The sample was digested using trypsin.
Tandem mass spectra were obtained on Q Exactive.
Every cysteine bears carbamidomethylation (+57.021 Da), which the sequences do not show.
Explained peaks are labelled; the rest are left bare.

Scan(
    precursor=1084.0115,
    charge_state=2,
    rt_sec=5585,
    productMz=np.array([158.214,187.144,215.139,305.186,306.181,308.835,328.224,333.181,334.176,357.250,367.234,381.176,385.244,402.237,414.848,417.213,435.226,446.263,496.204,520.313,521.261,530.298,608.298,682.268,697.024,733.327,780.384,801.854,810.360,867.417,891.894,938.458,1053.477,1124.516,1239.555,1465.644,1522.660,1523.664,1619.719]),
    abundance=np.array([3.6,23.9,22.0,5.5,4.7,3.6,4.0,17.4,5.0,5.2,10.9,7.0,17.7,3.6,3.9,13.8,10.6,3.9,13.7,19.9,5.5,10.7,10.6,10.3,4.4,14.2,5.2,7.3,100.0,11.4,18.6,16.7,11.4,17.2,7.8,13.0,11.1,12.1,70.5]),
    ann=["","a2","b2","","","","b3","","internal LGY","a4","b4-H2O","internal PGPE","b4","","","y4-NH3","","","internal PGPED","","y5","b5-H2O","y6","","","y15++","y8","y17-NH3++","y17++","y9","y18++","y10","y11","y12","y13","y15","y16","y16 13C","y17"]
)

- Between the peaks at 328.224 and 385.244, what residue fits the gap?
  The separation is 57.020, consistent with glycine (G) at residue mass 57.021.

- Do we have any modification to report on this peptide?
  No modification to report.

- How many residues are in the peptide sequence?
  Peptide length = 22 residues.

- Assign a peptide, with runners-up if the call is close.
  - TILGYPGPEDADASTASSTASR [confident, 99%]

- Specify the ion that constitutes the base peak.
  m/z 810.360 is labelled y17++, which refers to the last 17 residues (PGPEDADASTASSTASR), charge 2+.

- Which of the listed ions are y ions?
  y5, y6, y8, y9, y10, y11, y12, y13, y15, y16, y17 and y18.